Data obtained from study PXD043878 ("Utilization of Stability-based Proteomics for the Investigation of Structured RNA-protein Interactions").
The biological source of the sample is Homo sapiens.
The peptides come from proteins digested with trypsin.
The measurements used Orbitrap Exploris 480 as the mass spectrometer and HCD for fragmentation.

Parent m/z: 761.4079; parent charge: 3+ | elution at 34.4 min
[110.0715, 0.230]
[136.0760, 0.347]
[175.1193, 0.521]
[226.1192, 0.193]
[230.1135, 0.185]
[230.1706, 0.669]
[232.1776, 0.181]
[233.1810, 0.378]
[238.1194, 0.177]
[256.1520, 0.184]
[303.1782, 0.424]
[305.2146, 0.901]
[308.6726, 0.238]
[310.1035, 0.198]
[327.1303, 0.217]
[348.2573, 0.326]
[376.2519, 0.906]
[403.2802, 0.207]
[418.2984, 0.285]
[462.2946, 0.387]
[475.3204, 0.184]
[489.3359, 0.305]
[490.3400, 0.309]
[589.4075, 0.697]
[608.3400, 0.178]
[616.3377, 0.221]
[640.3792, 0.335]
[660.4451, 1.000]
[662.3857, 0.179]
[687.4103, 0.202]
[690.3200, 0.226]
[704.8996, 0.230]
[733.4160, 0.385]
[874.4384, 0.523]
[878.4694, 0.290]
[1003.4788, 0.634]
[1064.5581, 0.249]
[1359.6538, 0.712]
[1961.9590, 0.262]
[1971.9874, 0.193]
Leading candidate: (tmtpro)-AK(tmtpro)DLQDELAGNSEQR (99%)
PTMs: a TMTpro tag on the N-terminus and a TMTpro tag on K2
Molecular formula: C83[13C]14H162N24[15N]4O34
Explained intensity: 42%
Bond coverage: 7 of 14
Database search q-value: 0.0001
Protein's organism: Homo sapiens
Observed mass: 2281.202 Da
Order taken from the database: K2-D3, L4-D6, L8-A9, G10-E13
Peak identities:
y1: 175.1193
y2: 303.1782
cleaved tag: 305.2146
a1: 348.2573
b1: 376.2519
b3(2+): 462.2946
b6(2+): 640.3792
y6: 690.3200
b7(2+): 704.8996
y8: 874.4384
y9: 1003.4788
y12: 1359.6538